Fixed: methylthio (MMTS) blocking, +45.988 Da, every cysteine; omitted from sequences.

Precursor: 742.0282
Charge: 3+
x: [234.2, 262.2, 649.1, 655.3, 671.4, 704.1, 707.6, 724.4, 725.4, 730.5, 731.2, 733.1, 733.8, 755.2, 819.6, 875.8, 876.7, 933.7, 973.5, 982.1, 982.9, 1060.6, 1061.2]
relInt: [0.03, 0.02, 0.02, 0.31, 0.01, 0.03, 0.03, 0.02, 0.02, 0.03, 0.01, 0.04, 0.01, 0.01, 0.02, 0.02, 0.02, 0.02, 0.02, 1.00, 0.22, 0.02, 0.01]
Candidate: NFPDIEDLENWHGKPLGDK
Certainty: 0.90
Mods: none; Formula: C100H146N26O32; Matched intensity: 73%; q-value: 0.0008; Protein match: transketolase (BEMITA_LOCUS270, A0A9N9ZYM0); Organism: Bemisia tabaci; Measured neutral mass: 2223.063 Da
Ion assignments: {"y14^2": 819.6, "y16^2": 933.7, "y18^3": 704.1, "a2": 234.2, "y17^3 or b17^3": 655.3, "y17^2 or b17^2": 982.1}

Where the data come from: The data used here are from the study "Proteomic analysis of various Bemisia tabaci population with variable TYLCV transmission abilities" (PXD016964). Sample organism: Bemisia tabaci. Conditions of this sample: material: whole adult insects; medium: cotton seedlings. Digest: trypsin. Note that the instrument was LTQ Orbitrap Velos. Fragment masses are of low resolution, good to about 0.5 m/z.